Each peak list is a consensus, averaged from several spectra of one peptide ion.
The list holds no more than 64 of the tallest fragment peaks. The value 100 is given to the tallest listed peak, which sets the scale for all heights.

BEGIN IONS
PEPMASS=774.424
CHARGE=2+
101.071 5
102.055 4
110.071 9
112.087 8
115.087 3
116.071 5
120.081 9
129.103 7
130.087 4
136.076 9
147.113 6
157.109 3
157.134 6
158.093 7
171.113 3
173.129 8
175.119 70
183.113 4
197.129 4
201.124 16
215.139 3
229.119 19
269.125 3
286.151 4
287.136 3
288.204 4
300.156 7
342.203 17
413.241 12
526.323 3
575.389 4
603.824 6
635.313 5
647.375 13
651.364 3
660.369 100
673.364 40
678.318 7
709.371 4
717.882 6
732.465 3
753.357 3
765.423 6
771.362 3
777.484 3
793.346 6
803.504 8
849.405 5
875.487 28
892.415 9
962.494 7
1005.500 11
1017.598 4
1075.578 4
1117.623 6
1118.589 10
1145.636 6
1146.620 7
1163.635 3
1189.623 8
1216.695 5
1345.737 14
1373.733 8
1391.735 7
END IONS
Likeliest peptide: LDLALLVDGLQAER + a sodium ion in place of a proton (+21.982 Da) (site open)
ID confidence: almost certain, 99%
Next best: none found
Species: Escherichia coli
Peak annotations: 101.071 -> Q immonium | 102.055 -> E immonium | 112.087 -> R-NH3 immonium | 157.109 -> y1-H2O+ | 158.093 -> y1-NH3+ | 171.113 -> int. GL | 175.119 -> y1+ | 201.124 -> a2+ | 229.119 -> b2+ | 286.151 -> y2-H2O+ | 287.136 -> y2-NH3+ | 300.156 -> int. DLA | 342.203 -> b3+ | 413.241 -> b4+ | 526.323 -> b5+ | 603.824 -> y11++ | 651.364 -> y12-H2O++ | 660.369 -> y12++ | 673.364 -> y6+ | 709.371 -> y13-NH3++ | 717.882 -> y13++ | 765.423 -> p-H2O++ | 793.346 -> y7-NH3+ | 875.487 -> b8+ | 892.415 -> y8-NH3+ | 1005.500 -> y9-NH3+ | 1118.589 -> y10-NH3+ | 1189.623 -> y11-NH3+ | 1345.737 -> a13+ | 1373.733 -> b13+

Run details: The sample originates from Escherichia coli. Fragmentation technique: HCD.